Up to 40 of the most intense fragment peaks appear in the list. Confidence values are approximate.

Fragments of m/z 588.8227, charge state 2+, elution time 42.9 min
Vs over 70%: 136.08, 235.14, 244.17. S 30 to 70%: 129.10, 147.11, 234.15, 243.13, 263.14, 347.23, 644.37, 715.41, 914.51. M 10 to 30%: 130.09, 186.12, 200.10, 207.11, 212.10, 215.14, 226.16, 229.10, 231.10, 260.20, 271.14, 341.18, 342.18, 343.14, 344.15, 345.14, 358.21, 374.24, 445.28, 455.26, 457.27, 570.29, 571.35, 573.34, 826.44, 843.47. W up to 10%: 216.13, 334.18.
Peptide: VYAQAAQANLK (firm, 99%)
Modified residues: none
Chemical formula: C52H85N15O16
Theoretical neutral mass: 1175.6299 Da
Explained intensity: 58%
Cleavages seen: 9 of 10
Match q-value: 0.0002
Protein: ABC transporter, substrate-binding protein, family 5 (HMPREF0397_1636, D5REK1)
Protein's organism: Fusobacterium nucleatum
Measured neutral mass: 1175.631 Da
Fragment assignments:
129.10	y1-H2O+
130.09	y1-NH3+
136.08	immonium Y
147.11	y1+
200.10	internal AQ
235.14	a2+
260.20	y2+
263.14	b2+
271.14	internal AQA
334.18	b3+
358.21	y7++
374.24	y3+
445.28	y4+
573.34	y5+
644.37	y6+
715.41	y7+
826.44	y8-NH3+
843.47	y8+
914.51	y9+

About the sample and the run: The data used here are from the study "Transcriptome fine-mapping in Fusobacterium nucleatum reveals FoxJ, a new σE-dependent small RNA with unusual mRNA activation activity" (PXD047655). Taxonomy: Fusobacterium nucleatum subsp. nucleatum ATCC 23726. Conditions of this sample: strain: ATCC 23726; material: cells; genome: NZ_CP028109.1. The protease here was trypsin. MS2 spectra: HCD, acquired on Orbitrap Fusion.